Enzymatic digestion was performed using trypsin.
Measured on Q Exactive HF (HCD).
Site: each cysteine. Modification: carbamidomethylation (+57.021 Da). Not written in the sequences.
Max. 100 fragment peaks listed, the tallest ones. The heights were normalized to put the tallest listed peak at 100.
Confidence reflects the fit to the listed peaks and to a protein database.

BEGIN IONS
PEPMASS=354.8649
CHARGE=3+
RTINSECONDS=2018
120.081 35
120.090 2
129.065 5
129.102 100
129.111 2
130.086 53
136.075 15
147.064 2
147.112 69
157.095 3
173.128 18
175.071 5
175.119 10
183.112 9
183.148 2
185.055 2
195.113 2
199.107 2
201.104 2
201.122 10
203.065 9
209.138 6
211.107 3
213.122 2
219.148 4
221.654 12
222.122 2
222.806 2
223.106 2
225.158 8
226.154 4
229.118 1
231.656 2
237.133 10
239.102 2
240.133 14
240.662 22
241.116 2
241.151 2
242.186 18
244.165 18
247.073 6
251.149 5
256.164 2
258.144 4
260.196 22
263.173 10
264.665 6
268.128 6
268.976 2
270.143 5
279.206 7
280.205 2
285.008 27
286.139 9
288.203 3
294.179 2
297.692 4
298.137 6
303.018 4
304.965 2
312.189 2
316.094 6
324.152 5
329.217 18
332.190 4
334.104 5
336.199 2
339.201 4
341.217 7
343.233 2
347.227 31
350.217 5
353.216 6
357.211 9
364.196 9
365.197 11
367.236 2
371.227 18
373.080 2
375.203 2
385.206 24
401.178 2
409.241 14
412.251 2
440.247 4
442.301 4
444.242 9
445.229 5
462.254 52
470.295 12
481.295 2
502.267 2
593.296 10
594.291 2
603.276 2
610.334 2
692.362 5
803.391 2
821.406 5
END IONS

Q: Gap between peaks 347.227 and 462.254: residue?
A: Subtraction gives 115.027, which matches the residue mass of aspartate (D) (115.027).

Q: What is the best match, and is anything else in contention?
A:
1. LKEVMDSLK, 99%

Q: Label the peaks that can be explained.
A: 129.10 y1-H2O | 130.09 y1-NH3 | 147.11 y1 | 225.16 b2-NH3 | 242.19 b2 | 260.20 y2 | 316.09 internal MDS-H2O | 329.22 y3-H2O | 334.10 internal MDS | 339.20 internal KEV-H2O | 343.23 a3 | 347.23 y3 | 353.22 b3-H2O | 357.21 internal KEV | 371.23 b3 | 442.30 a4 | 444.24 y4-H2O | 445.23 y4-NH3 | 462.25 y4 | 470.30 b4 | 593.30 y5 | 692.36 y6 | 803.39 b7 | 821.41 y7

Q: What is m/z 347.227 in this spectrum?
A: The ion y3 accounts for m/z 347.227: the last 3 residues (SLK), charge 1+.

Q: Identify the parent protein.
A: Structural maintenance of chromosomes protein 4 (Smc4, Q8CG47), residues 458 to 466.